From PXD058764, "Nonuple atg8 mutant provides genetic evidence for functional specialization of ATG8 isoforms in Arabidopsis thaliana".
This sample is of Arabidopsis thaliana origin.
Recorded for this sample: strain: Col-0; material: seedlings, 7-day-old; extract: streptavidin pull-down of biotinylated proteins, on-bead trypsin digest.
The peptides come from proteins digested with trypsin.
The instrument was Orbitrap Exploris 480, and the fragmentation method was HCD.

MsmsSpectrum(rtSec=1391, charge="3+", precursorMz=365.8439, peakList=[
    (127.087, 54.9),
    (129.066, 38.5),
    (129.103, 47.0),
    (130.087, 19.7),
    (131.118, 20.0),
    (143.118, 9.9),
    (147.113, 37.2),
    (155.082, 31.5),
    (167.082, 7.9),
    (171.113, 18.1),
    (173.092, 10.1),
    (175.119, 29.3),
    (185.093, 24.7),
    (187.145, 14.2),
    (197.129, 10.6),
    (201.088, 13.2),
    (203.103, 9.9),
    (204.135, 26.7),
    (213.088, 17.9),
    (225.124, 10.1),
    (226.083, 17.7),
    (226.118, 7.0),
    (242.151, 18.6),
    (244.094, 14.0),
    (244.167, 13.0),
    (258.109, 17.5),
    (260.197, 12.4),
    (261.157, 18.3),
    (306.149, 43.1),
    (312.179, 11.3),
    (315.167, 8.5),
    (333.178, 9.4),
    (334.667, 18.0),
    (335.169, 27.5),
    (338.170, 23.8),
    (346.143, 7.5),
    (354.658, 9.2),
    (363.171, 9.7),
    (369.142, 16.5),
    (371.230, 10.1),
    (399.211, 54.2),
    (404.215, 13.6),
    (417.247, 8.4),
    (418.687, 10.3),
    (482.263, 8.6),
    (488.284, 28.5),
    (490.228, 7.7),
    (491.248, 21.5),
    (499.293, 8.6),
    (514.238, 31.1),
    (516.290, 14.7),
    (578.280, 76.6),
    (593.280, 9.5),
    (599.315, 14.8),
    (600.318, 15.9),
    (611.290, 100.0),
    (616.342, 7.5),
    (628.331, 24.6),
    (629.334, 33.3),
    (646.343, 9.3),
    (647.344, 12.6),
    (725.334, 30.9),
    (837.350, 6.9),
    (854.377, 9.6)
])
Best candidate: LGAENPDSHR
Assignment confidence: almost certain, 99%
Formula: C44H70N16O17
Calculated mass: 1094.5105 Da
Precursor mass error: -0.6 ppm
Bonds covered: 8 of 9
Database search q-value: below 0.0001
Observed mass: 1094.510 Da
Interpreted peaks: y1 at 175.119; y2 at 312.179; y3 at 399.211; y4 at 514.238; y5 at 611.290; y5²⁺ at 306.149; y6 at 725.334; y6²⁺ at 363.171; y7 at 854.377; b2 at 171.113; b3 at 242.151; y5-H2O at 593.280; y6-NH3²⁺ at 354.658; y7-NH3 at 837.350; y7-H2O²⁺ at 418.687; a2 at 143.118; int GAE at 258.109